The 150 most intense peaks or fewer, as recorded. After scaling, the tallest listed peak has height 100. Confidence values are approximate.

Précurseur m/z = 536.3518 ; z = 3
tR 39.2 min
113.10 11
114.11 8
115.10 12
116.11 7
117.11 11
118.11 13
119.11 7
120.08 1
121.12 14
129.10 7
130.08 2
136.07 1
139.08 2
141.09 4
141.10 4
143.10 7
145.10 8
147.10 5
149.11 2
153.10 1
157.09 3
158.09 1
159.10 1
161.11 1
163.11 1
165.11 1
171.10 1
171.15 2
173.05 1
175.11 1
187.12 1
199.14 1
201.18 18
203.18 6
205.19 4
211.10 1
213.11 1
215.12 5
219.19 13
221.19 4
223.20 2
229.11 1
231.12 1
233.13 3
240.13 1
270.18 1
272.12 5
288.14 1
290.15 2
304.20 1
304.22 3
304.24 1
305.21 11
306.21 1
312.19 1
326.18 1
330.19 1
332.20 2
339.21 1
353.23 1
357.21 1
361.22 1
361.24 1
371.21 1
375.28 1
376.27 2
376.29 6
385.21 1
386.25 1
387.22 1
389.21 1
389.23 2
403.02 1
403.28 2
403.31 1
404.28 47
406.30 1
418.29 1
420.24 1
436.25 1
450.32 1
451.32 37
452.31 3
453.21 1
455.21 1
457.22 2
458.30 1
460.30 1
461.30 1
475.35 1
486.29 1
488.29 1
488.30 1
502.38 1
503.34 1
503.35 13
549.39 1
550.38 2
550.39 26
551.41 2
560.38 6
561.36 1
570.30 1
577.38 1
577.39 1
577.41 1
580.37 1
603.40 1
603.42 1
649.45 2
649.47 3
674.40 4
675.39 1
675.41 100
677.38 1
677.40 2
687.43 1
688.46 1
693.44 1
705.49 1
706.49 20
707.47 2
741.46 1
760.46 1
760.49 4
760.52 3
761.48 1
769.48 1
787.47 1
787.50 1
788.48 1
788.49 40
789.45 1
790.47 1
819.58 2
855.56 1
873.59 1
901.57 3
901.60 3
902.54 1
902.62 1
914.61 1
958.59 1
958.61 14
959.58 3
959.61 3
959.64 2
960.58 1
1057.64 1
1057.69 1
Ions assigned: y1 451.32; y2 550.39; y3 649.45; y4 706.49; y5 819.58; b1 404.28; b2 503.35; b3 560.38; b4 675.41; b5 788.48; b6 901.57; b7 958.59; a1 376.29; a2 475.35; a5 760.49; VGDL internal 385.21; reporter ion 113.10; reporter ion 114.11; reporter ion 115.10; reporter ion 116.11; reporter ion 117.11; reporter ion 118.11; reporter ion 119.11; reporter ion 121.12
What it could be:
1. (itraq8)-VVGDLIGVVK(itraq8)	almost certain
PTMs: an iTRAQ 8-plex tag on the N-terminus and an iTRAQ 8-plex tag on K10
Chemical formula: C60[13C]14H131N17[15N]2O19
Calculated monoisotopic mass: 1606.0279 Da
Intensity explained: 56%
Bond coverage: 9 of 9

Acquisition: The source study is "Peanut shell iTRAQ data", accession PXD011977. This one is from Arachis hypogaea. Sample details: run type: fraction series; material: shell; extract: high-pH reversed-phase peptide fraction; itraq channels: mixed treatment conditions. Digestion enzyme: trypsin. The instrument was TripleTOF 5600.